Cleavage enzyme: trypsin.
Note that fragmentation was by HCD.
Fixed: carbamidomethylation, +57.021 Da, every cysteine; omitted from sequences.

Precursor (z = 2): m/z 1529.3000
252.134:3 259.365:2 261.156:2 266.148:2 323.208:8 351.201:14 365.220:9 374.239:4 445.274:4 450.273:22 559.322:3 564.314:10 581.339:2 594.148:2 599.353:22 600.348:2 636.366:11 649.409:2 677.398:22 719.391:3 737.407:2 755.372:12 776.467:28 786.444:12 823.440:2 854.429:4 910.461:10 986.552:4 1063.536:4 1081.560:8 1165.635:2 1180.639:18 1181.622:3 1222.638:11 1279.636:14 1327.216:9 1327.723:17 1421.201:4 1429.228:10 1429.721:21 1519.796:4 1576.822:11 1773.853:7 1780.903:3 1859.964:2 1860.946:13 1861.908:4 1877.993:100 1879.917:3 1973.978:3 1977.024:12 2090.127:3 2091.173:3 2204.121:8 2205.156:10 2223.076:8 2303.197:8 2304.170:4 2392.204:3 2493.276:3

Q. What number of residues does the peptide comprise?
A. A total of 31 residues.

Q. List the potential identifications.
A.
  EAGFPPGVVNIVPGFGPTVGAAISSHPQINK 0.99

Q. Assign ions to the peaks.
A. 252.134: internal PPG, 261.156: y2, 351.201: internal PPGV, 374.239: y3, 564.314: internal PPGVVN, 599.353: y5, 719.391: y6-NH3, 755.372: b8, 823.440: y7, 854.429: b9, 910.461: y8, 1063.536: b11-H2O, 1081.560: b11, 1165.635: y11, 1180.639: b12, 1222.638: y12, 1327.216: y27 2+, 1327.723: y27 2+ M+1, 1519.796: y15, 1576.822: y16, 1780.903: y18, 1859.964: y19-H2O, 1860.946: y19-NH3, 1877.993: y19, 1977.024: y20, 2090.127: y21, 2303.197: y23, 2304.170: b25-H2O

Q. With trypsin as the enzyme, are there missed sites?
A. No missed sites.

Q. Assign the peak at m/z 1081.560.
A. The peak at m/z 1081.560 is assigned to b11, which represents the first 11 residues (EAGFPPGVVNI), charge 1+.